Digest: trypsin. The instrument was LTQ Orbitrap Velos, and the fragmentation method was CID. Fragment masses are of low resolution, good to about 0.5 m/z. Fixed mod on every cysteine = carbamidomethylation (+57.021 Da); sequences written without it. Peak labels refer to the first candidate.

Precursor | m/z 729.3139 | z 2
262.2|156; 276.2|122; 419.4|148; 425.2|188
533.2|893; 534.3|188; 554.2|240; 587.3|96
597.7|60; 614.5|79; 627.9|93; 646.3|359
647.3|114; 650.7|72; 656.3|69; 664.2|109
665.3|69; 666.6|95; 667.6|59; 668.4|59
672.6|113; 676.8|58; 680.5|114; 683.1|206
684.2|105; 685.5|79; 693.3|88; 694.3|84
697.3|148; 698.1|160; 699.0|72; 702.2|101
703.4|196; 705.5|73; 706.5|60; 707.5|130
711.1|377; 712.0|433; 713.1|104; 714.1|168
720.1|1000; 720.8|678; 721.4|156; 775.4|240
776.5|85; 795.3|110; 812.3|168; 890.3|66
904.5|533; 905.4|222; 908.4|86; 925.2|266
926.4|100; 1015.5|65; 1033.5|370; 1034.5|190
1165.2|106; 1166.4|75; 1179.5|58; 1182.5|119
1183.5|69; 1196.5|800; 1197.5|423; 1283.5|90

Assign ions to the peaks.
276.2 is y2, 419.4 is y3, 533.2 is y4, 646.3 is y5, 775.4 is y6, 904.5 is y7, 1033.5 is y8, 1196.5 is y9, 672.6 is y10^2, 262.2 is b2, 425.2 is b3, 554.2 is b4, 683.1 is b5, 812.3 is b6, 925.2 is b7, 1182.5 is b9, 1283.5 is b10, 1015.5 is y8-H2O, 1179.5 is y9-NH3, 795.3 is b6-NH3, 908.4 is b7-NH3, 720.1 is parent-H2O^2, 534.3 is y4 iso1, 647.3 is y5 iso1, 684.2 is b5 iso1, 776.5 is y6 iso1, 905.4 is y7 iso1, 926.4 is b7 iso1, 1034.5 is y8 iso1, 1183.5 is b9 iso1, 1197.5 is y9 iso1

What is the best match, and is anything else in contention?
NM[Oxidation]YEEEINE[Methyl]TR [good, 90%]